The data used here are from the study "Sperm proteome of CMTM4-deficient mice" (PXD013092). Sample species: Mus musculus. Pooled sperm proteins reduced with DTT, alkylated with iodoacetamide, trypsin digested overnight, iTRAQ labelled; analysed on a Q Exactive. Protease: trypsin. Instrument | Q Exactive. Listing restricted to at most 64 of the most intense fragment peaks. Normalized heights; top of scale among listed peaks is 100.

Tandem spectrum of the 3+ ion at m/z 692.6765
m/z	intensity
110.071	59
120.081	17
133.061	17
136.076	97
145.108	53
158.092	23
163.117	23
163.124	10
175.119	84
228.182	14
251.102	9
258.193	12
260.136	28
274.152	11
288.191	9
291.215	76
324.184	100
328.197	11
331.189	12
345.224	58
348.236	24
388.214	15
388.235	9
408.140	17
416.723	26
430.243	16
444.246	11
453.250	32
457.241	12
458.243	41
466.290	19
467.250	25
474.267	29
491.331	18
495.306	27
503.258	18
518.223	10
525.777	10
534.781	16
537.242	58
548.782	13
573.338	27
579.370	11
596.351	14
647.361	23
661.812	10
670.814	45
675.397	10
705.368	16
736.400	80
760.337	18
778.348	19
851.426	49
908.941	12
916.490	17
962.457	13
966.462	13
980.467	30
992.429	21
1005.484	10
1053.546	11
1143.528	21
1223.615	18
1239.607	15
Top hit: [iTRAQ4plex]-N[Deamidated]K[iTRAQ4plex]DQGTYEDYVEGLR, firm
Monoisotopic mass: 2075.0051 Da | Intensity explained: 56% | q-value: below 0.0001 | Protein match: Myosin light polypeptide 6 (Myl6, Q60605) | Position in protein: 80-94 | Species: Mus musculus | Measured neutral mass: 2075.008 Da
Interpreted peaks: y1 (175.119), y3 (345.224), y4 (474.267), y5 (573.338), y6 (736.400), y7 (851.426), y8 (980.467), y9 (1143.528), y14(2+) (908.941), b1 (260.136), b3 (647.361), b3(2+) (324.184), b4(2+) (388.214), b5(2+) (416.723), b6(2+) (467.250), b7(2+) (548.782), b9(2+) (670.814), y1-NH3 (158.092), y3-NH3 (328.197), y4-NH3 (457.241), y8-H2O (962.457), b6-H2O(2+) (458.243), b9-H2O(2+) (661.812), YED internal (408.140), Imm-Y (136.076), tag ion (145.108)